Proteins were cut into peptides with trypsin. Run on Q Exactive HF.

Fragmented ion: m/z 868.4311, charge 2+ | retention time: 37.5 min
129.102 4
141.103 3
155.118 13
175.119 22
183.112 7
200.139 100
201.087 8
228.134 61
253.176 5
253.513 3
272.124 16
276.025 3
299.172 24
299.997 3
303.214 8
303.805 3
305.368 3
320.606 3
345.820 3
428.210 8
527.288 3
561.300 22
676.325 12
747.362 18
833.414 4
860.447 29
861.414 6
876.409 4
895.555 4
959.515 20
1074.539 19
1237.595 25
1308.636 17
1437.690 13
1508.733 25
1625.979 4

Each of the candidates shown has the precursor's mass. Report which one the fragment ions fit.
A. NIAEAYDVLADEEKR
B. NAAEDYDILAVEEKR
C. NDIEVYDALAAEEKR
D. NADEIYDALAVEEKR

The answer is A.

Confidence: 99%
Labelled peaks: 200.139 a_2; 228.134 b_2; 860.447 y_7; 1237.595 y_10; 1508.733 y_13; 299.172 b_3; 561.300 y_4; 175.119 y_1; 959.515 y_8; 1074.539 y_9; 747.362 y_6; 1308.636 y_11; 272.124 AEA internal; 1437.690 y_12; 676.325 y_5; 201.087 AE internal; 303.214 y_2; 428.210 b_4; 876.409 b_8